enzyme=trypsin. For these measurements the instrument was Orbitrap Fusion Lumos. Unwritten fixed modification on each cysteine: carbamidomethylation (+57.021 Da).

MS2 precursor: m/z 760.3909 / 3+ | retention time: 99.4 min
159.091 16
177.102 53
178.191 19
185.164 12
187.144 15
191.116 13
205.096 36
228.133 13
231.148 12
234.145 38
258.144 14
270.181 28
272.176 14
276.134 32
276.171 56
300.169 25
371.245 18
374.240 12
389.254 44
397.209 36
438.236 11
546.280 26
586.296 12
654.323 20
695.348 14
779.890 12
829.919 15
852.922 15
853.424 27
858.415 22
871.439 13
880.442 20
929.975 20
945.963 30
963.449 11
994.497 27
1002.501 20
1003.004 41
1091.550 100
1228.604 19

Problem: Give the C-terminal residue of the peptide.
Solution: That is lysine (K).

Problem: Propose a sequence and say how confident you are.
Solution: FKLWFTLDHPPKDWAYSK - confident, 99%

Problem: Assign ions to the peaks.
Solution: 1091.550 y9; 276.171 b2; 389.254 b3; 1003.004 y16^2 13C; 234.145 y2; 397.209 y3; 945.963 y15^2; 994.497 y8; 853.424 y14^2 13C; 546.280 y9^2; 300.169 internal LW; 1002.501 y16^2; 654.323 y5; 1228.604 y10; 371.245 b3-H2O; 159.091 immonium W; 852.922 y14^2; 272.176 internal LW-CO; 695.348 internal PPKDWA; 586.296 b9-NH3^2; 438.236 internal PPKD

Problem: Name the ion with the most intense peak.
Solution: m/z 1091.550: y9, the last 9 residues (PPKDWAYSK), charge 1+.

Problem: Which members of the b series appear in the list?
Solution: b2 and b3.

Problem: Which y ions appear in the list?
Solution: y2, y3, y5, y8, y9, y10, y14, y15 and y16.